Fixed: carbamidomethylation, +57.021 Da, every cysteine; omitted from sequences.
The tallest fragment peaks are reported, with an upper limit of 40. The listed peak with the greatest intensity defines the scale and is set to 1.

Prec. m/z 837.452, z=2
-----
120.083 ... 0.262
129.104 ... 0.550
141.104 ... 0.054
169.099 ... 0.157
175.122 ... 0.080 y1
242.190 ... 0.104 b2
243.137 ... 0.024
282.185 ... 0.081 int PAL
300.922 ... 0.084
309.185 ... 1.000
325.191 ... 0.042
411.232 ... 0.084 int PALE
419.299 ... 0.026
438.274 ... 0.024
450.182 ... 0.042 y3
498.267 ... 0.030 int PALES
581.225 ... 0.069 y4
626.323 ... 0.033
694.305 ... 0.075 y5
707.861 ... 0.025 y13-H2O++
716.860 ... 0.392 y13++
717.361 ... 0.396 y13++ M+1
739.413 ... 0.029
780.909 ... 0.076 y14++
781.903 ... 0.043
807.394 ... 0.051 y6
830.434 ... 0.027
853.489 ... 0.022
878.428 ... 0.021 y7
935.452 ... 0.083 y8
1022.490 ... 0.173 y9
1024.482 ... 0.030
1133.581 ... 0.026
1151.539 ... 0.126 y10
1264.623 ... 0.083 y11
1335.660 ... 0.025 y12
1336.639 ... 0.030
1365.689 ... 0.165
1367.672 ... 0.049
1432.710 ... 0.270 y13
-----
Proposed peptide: IKPALESGALLMCDR
Certainty: 0.99
Lower-ranked matches: none
Elemental formula: C71H124N20O22S2
Explained intensity: 46%
Protein: Thymidylate kinase (tmk, A0AAW9JV13)
Location: 83-97
Organism: Carnobacterium maltaromaticum

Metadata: Recorded for this sample: material: bacterial cells; medium: meat simulation medium; time: exponential growth phase. Peptides were generated by digestion with trypsin. The mass spectrometer used was Q Exactive HF-X, with HCD as the fragmentation method.